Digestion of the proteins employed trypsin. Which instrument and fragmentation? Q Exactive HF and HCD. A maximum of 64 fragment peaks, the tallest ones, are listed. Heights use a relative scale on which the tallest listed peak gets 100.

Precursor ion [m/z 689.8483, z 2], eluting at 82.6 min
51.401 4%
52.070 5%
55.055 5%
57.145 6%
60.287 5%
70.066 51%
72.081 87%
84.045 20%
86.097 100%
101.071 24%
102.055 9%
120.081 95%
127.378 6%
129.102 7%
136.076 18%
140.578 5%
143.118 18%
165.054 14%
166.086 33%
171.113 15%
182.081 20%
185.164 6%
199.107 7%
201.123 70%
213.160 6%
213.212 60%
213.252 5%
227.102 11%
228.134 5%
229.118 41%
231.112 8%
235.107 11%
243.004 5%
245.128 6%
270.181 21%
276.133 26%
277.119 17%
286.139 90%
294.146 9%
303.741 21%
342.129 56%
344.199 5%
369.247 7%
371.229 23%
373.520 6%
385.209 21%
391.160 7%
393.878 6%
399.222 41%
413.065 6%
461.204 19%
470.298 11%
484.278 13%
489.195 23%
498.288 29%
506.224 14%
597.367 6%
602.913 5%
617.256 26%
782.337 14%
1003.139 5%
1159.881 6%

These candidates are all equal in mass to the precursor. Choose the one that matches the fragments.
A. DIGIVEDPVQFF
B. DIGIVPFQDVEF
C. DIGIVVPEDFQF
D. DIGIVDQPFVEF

C (DIGIVVPEDFQF). The b and y ions that match come to 5 for A, 5 for B, 8 for C and 5 for D.

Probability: 0.99
Assigned peaks:
- P immonium, 70.066
- V immonium, 72.081
- E-H2O immonium, 84.045
- L/I immonium, 86.097
- Q immonium, 101.071
- E immonium, 102.055
- F immonium, 120.081
- IG-CO internal, 143.118
- y1, 166.086
- IG internal, 171.113
- IV-CO internal, 185.164
- PE-CO internal, 199.107
- a2, 201.123
- IV internal, 213.160
- PE internal, 227.102
- b2, 229.118
- GIV internal, 270.181
- y2-H2O, 276.133
- y2-NH3, 277.119
- b3, 286.139
- y2, 294.146
- PED internal, 342.129
- GIVV internal, 369.247
- a4, 371.229
- DFQ internal, 391.160
- b4, 399.222
- a5, 470.298
- PEDF internal, 489.195
- b5, 498.288
- b6, 597.367
- PEDFQ internal, 617.256
- y6, 782.337